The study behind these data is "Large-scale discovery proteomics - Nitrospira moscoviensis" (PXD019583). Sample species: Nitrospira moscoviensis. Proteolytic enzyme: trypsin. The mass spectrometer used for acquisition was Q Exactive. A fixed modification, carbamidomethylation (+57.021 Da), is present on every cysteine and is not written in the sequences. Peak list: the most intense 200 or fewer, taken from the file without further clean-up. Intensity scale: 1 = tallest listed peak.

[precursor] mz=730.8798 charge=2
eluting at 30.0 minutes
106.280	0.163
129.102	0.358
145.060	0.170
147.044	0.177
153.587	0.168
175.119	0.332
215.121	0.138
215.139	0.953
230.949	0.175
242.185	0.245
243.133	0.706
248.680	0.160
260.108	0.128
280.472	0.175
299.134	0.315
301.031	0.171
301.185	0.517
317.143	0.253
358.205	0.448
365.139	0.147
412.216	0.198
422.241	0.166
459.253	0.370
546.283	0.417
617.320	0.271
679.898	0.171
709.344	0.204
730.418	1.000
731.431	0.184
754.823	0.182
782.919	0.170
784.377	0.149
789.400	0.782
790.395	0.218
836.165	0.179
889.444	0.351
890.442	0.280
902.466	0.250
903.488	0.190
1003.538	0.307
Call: IESGATITAASTGPGK (0.99)
Modifications: none
Calculated monoisotopic mass: 1459.7518 Da
Error: -4.6 ppm
Share of listed intensity explained: 47%
Bonds covered: 8 of 15
Species: Nitrospira moscoviensis
Residues the ladder does not order: I1-E2, S3-A5, T6-I7, T8-A9, P14-K16
What each peak is: y3 301.185 | y4 358.205 | y5 459.253 | y6 546.283 | y7 617.320 | y9 789.400 | y11 1003.538 | b2 243.133 | y1-H2O 129.102 | a2 215.139 | int(SG) 145.060 | int(SGAT) 317.143